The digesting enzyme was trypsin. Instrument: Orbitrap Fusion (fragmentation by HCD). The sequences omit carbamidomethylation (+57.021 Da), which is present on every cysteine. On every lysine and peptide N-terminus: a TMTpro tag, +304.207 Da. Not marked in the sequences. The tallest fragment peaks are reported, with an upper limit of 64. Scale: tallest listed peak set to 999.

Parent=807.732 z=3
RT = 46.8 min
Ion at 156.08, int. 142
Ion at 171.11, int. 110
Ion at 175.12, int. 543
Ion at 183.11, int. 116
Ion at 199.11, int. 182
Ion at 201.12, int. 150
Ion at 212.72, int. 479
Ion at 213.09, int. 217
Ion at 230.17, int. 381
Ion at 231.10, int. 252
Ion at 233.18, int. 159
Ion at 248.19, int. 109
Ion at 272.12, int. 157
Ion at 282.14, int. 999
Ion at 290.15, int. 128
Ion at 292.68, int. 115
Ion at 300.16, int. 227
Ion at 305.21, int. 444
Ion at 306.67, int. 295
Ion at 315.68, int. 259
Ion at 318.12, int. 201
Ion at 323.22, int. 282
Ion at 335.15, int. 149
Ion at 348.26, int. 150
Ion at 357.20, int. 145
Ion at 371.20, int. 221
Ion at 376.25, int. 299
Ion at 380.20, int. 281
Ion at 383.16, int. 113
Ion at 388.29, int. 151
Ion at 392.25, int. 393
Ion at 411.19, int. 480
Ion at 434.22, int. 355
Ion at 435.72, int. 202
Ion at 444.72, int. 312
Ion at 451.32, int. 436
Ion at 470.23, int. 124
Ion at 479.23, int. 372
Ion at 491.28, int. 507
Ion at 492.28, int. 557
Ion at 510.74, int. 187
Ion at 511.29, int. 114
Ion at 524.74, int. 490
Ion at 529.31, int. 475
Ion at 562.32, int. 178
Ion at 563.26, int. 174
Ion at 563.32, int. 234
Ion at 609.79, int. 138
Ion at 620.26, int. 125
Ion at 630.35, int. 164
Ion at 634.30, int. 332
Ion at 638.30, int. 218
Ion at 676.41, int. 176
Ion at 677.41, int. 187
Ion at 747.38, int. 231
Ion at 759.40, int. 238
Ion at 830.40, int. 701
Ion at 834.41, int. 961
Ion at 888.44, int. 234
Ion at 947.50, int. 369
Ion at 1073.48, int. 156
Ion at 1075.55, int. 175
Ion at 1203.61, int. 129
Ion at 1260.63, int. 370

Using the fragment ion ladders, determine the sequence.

The precursor ion (m/z 807.732, charge 3+) has a neutral mass of 2420.174 Da.

y fragments, read from the C-terminus, starting with one water and one proton (19.018):
y1 175.12: +156.10 = R
y2 335.15: +160.03 = C(+57.02)
y3 434.22: +99.07 = V
y4 563.26: +129.04 = E
y5 634.30: +71.04 = A
y6 747.38: +113.08 = L/I
y7 834.41: +87.03 = S
y8 947.50: +113.09 = L/I
y9 1075.55: +128.05 = Q
y ion 1203.61: +128.06 = perhaps Q, or A + G (order unknown)
y ion 1260.63: +57.02 = G
The last y ion falls 1160.55 short of MH+, which corresponds to an unresolved gap

Here is the b series, read from the N-terminus and starting from a proton (1.007):
b1 392.25: +391.24 = S with the terminal +304.21
b2 529.31: +137.06 = H
b3 630.35: +101.04 = T
b4 759.40: +129.05 = E
b5 888.44: +129.04 = E

The complement of y 1260.63 lies 273.12 from b 888.44: perhaps C(+57.02) + L/I, or S + W (order unknown)

What the steps support is SHTEE<273.12>G<128.06>QLSLAEVCR; they leave the rest open. Each L may be isoleucine.

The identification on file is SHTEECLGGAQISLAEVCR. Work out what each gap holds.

Gap 273.12 -> C[+57.0215]L (273.115)
Gap 128.06 -> GA (128.059)
Whole peptide: calculated 2420.175 Da, measured 2420.174.

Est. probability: 99%
Fragment annotation: 171.11 is int LG | 175.12 is y1 | 183.11 is int IS-H2O | 201.12 is int IS | 213.09 is int TE-H2O | 231.10 is int TE | 282.14 is int AEV-H2O | 300.16 is int AEV | 305.21 is intact tag | 306.67 is b3-H2O^2+ | 315.68 is b3^2+ | 318.12 is y2-NH3 | 335.15 is y2 | 371.20 is b4-H2O^2+ | 380.20 is b4^2+ | 392.25 is b1 | 434.22 is y3 | 435.72 is b5-H2O^2+ | 444.72 is b5^2+ | 511.29 is b2-H2O | 524.74 is b6^2+ | 529.31 is b2 | 563.26 is y4 | 609.79 is b8^2+ | 630.35 is b3 | 634.30 is y5 | 638.30 is b9^2+ | 747.38 is y6 | 759.40 is b4 | 834.41 is y7 | 888.44 is b5 | 947.50 is y8 | 1075.55 is y9 | 1203.61 is y11 | 1260.63 is y12